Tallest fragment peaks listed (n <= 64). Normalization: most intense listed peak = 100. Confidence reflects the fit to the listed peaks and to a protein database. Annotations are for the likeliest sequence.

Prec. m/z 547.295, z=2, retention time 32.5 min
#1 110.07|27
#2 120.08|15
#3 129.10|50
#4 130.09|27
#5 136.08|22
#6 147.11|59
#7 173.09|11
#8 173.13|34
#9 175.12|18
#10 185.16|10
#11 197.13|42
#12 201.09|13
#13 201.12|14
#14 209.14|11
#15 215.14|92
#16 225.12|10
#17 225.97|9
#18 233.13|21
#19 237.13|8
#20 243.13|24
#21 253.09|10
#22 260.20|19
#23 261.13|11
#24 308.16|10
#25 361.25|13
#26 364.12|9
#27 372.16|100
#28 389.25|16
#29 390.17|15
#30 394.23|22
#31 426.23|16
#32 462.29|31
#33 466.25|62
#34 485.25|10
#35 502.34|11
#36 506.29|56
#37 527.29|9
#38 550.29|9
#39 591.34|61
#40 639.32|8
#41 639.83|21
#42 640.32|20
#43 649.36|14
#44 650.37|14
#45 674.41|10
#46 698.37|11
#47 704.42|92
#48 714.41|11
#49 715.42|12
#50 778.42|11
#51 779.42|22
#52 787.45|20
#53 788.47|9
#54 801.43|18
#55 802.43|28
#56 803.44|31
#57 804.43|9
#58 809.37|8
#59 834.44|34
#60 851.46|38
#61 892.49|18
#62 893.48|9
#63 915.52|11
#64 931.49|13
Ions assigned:
129.10	y1-18
130.09	y1-17
147.11	y1
215.14	a2
225.12	b2-18
233.13	int(LM[Oxidation]-28)
243.13	b2
260.20	y2
261.13	int(LM[Oxidation])
361.25	y3
372.16	b3-18
390.17	b3
394.23	y7-64^2
426.23	y7^2
462.29	y4
485.25	b4-18
591.34	y5
704.42	y6
787.45	y7-64
851.46	y7
Best match: ELM[Oxidation]LETTLK
Est. probability: 0.99
Modifications: oxidation on M3
Formula: C47H84N10O17S
Monoisotopic mass: 1092.5737 Da
Share of listed intensity explained: 49%
Backbone bonds with an ion: 7 of 8
Observed mass: 1092.575 Da
Stretches of unproven order: E1-L2

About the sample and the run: Organism(s): Scophthalmus maximus. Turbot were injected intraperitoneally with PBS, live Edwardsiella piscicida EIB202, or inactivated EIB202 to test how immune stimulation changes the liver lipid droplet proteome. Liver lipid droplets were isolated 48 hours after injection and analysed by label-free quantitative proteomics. Sample details: material: liver lipid droplets; time: 48 hours post-injection; treatment: PBS injection (control). Enzyme used for proteolysis: trypsin. The spectra come from Q Exactive HF, and fragmentation was by HCD.